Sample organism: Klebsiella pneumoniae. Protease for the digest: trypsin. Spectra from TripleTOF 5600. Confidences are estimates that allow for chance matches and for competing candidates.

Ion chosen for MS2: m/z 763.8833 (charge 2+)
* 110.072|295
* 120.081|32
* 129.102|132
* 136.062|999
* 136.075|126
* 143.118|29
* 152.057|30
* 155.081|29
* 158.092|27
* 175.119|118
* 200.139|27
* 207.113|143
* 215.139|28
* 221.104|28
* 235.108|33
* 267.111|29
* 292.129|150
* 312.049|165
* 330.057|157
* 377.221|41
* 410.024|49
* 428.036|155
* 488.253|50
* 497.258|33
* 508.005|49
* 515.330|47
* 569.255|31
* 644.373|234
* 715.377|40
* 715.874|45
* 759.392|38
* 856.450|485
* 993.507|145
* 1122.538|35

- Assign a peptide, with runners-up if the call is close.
  AYGIEHPDEGVALR [99%]

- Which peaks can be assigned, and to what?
  - immonium H, 110.072
- immonium Y, 136.075
- y1-NH3, 158.092
- y1, 175.119
- a2, 207.113
- b2, 235.108
- int. EH, 267.111
- b3, 292.129
- y9-H2O(2+), 488.253
- y9(2+), 497.258
- y5, 515.330
- int. PDEGVA, 569.255
- y6, 644.373
- y7, 759.392
- y8, 856.450
- y9, 993.507
- y10, 1122.538

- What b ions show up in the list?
  b2 and b3.

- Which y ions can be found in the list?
  y1, y5, y6, y7, y8, y9 and y10.